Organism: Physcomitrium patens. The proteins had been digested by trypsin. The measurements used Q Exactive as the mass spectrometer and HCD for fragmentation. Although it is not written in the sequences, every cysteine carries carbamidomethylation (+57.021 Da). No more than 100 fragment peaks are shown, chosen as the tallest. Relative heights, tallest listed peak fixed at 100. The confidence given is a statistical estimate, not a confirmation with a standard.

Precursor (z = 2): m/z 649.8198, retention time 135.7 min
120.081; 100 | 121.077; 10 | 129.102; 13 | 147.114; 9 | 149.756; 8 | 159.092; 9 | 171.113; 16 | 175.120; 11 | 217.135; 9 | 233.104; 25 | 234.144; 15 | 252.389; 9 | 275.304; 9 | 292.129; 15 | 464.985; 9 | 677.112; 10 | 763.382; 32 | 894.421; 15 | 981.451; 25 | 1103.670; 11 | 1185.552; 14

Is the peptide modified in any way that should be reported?
Nope.

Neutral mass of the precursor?
In daltons, 1297.625, from (m/z − 1.00728) × 2.

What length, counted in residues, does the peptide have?
12 residues long.

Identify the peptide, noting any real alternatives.
IGFSMITDAESK, probability 0.99

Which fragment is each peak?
[(147.11, "y1"), (234.14, "y2"), (763.38, "y7"), (894.42, "y8"), (981.45, "y9"), (1185.55, "y11"), (171.11, "b2"), (129.10, "y1-H2O"), (292.13, "GFS internal"), (120.08, "imm(F)")]

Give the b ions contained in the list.
b2.

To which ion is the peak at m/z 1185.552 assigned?
Ion y11 is the peak at m/z 1185.552: the last 11 residues (GFSMITDAESK), charge 1+.